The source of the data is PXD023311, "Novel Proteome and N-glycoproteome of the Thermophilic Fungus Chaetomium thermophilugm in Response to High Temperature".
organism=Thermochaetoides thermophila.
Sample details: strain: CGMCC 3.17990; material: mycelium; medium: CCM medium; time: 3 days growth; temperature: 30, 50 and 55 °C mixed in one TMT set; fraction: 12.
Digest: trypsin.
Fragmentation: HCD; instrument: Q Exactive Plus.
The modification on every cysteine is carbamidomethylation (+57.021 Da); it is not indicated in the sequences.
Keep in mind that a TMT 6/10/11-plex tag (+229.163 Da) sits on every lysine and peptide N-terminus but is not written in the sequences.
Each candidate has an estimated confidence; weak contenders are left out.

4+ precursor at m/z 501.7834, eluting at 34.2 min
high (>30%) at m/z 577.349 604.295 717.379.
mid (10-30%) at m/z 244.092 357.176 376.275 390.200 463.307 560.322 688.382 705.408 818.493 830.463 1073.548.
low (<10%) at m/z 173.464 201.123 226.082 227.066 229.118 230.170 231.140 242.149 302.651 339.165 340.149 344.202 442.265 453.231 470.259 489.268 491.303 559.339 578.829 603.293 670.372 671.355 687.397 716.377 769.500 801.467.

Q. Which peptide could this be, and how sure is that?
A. CVDILQDILQNSK (almost certain)

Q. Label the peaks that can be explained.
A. 376.275 y(1), 463.307 y(2), 577.349 y(3), 705.408 y(4), 818.493 y(5), 390.200 b(1), 489.268 b(2), 604.295 b(3), 717.379 b(4), 830.463 b(5), 1073.548 b(7), 559.339 y(3)-H2O, 560.322 y(3)-NH3, 687.397 y(4)-H2O, 688.382 y(4)-NH3, 344.202 y(4)-H2O 2+, 801.467 y(5)-NH3, 578.829 y(8)-H2O 2+, 201.123 internal DI-CO, 229.118 internal DI, 242.149 internal LQ, 244.092 internal QD, 357.176 internal LQD, 470.259 internal DILQ, 230.170 intact tag

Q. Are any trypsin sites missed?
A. The peptide contains none.